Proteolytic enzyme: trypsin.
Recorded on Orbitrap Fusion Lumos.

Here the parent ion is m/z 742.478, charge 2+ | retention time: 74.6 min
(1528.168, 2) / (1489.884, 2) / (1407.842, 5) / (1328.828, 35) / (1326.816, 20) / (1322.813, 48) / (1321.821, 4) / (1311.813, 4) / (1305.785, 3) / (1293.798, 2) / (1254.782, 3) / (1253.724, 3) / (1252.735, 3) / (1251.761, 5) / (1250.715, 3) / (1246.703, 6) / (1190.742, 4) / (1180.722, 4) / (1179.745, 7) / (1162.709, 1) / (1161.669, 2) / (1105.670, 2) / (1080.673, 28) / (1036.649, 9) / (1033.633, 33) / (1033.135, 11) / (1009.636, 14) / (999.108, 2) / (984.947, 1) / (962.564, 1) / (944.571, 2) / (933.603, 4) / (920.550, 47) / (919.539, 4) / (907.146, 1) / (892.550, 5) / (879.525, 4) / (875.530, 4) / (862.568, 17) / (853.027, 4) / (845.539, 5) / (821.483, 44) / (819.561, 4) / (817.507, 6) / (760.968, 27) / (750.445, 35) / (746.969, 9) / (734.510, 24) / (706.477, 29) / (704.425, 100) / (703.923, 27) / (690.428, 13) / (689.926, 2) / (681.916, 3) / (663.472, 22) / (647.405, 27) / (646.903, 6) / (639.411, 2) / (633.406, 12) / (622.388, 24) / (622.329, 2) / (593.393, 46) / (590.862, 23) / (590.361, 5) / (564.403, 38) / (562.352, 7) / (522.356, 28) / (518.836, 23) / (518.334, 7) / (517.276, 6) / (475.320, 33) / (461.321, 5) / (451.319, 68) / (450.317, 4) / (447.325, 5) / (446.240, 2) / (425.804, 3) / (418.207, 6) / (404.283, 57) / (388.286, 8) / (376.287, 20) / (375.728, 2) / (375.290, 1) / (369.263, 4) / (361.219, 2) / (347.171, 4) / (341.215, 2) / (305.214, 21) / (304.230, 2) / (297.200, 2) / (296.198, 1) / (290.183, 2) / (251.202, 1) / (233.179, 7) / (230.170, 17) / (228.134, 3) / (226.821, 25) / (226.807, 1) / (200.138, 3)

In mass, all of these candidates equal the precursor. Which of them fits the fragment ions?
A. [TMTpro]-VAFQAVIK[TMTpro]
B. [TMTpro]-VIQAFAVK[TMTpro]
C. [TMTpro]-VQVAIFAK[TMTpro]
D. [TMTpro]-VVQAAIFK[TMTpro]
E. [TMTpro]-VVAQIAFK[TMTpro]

Best fit: A
Tally of matched b and y ions: 14 for A, 4 for B, 5 for C, 4 for D and 4 for E.

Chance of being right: 0.99
Interpreted peaks:
- 451.319: y1
- 564.403: y2
- 663.472: y3
- 734.510: y4
- 862.568: y5
- 1009.636: y6
- 1080.673: y7
- 404.283: b1
- 475.320: b2
- 622.388: b3
- 750.445: b4
- 821.483: b5
- 920.550: b6
- 1033.633: b7
- 845.539: y5-NH3
- 376.287: a1
- 447.325: a2
- 892.550: a6
- 347.171: internal-AFQ
- 418.207: internal-AFQA
- 446.240: internal-FQAV
- 305.214: tag ion
Likely also present: [TMTpro]-K[TMTpro]LADSGLNIIAAK[TMTpro], charge 3, m/z 742.81; its peaks: y2 522.356, y3 593.393, y4 706.477, y5 819.561, y6 933.603, b6 1180.722, y9 1190.742, b7 1293.798, b8 1407.842, y12 1489.884